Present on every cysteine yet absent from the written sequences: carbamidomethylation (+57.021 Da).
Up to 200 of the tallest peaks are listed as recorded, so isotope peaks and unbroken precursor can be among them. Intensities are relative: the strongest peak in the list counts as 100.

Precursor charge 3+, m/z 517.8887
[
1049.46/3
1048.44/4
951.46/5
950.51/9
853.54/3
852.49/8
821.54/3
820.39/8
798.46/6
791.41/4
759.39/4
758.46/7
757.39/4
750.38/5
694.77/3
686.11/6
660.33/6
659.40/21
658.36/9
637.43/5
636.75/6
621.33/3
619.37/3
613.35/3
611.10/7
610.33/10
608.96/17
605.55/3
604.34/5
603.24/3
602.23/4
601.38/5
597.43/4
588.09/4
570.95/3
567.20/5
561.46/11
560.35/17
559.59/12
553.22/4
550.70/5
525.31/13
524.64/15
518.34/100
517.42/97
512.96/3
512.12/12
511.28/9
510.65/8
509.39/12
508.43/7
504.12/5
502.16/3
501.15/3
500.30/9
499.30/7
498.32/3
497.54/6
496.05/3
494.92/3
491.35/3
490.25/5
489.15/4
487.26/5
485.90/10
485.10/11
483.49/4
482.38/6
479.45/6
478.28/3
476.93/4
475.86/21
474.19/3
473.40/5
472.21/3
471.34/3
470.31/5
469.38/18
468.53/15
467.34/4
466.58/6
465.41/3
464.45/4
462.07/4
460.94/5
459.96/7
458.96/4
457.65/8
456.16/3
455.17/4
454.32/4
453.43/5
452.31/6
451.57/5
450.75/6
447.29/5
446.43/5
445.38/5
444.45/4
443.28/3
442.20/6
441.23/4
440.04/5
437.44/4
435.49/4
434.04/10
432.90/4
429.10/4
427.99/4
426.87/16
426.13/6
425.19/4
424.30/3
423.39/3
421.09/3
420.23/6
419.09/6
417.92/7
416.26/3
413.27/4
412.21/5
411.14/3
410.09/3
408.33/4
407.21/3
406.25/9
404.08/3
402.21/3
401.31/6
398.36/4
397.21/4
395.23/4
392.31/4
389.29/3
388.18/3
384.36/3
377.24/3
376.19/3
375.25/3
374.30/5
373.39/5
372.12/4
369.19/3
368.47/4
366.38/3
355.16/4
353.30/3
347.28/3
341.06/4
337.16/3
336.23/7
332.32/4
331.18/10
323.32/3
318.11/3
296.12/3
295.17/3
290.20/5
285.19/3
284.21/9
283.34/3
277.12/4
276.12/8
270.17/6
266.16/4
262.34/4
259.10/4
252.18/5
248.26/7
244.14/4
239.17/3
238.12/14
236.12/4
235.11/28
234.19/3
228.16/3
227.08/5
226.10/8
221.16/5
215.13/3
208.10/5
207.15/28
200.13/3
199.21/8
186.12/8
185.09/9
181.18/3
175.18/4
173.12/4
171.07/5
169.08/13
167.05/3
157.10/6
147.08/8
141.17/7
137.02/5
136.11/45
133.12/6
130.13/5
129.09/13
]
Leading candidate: YATPAPSAKS[Phospho]S[Phospho]PSK
Conf.: low
Alternatives: YATPAPS[Phospho]AKS[Phospho]SPSK (very low); YATPAPS[Phospho]AKSS[Phospho]PSK (very low)
Protein match: Dihydropyrimidinase-related protein 1 (CRMP1, Q14194); Neutral mass: 1550.644 Da
Fragment matches (best match):
136.11 Y immonium
147.08 y1
207.15 a2
234.19 y2
235.11 b2
331.18 y3
336.23 b3
432.90 y7^2
444.45 b9^2
504.12 b5
524.64 y9^2
560.35 y10^2
567.20 y5-H3PO4
601.38 b6
608.96 y11^2
659.40 y12^2
1048.44 y9
1049.46 y9 isotope

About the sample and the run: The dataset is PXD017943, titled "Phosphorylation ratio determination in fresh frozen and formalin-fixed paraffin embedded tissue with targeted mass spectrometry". Sample species: Homo sapiens. Sample conditions: material: fresh frozen brain tissue; clinical group: normal brain. Tandem mass spectra were obtained on Orbitrap Fusion Lumos. Fragment tolerance: 0.5 m/z.